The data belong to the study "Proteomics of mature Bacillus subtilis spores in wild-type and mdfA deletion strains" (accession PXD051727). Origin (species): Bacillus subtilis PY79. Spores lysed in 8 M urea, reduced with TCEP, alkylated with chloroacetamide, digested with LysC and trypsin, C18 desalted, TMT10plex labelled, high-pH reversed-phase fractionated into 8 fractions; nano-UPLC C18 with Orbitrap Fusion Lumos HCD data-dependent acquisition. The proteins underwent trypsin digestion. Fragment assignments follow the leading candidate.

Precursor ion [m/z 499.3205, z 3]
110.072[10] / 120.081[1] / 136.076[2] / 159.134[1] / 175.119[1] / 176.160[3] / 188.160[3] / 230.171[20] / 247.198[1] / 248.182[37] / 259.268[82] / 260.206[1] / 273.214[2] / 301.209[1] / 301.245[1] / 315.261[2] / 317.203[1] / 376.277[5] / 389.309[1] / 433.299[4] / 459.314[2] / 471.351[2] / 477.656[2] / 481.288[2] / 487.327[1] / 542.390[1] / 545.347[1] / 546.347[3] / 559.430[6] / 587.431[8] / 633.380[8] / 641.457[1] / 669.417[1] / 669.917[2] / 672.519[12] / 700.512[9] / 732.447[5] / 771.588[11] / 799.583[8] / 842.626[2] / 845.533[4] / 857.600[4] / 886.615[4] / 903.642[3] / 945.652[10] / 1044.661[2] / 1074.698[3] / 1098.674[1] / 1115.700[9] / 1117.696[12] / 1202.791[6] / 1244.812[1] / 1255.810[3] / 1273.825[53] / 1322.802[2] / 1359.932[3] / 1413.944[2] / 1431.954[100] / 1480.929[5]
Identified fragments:
ion	m/z
intact tag	230.171
y1	376.277
y2-64	459.314
b5(2+)	487.327
y3-64	546.347
a1	559.430
b1	587.431
y4-64	633.380
a2	672.519
b2	700.512
y5-64	732.447
a3	771.588
b3	799.583
y6-64	845.533
b4	886.615
Assignment: [TMT6plex]-K[TMT6plex]IVSSM[Oxidation]K[TMT6plex]
ID confidence: fairly confident, 90%
PTMs: a TMT 6/10/11-plex tag on the N-terminus, a TMT 6/10/11-plex tag on K1, oxidation on M6 and a TMT 6/10/11-plex tag on K7 | Formula: C58[13C]12H125N12[15N]3O17S | Mass error: -1.0 ppm | Explained intensity: 21% | Bond coverage: 6 of 6 | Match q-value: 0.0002 | Organism: Bacillus subtilis | Neutral mass: 1494.940 Da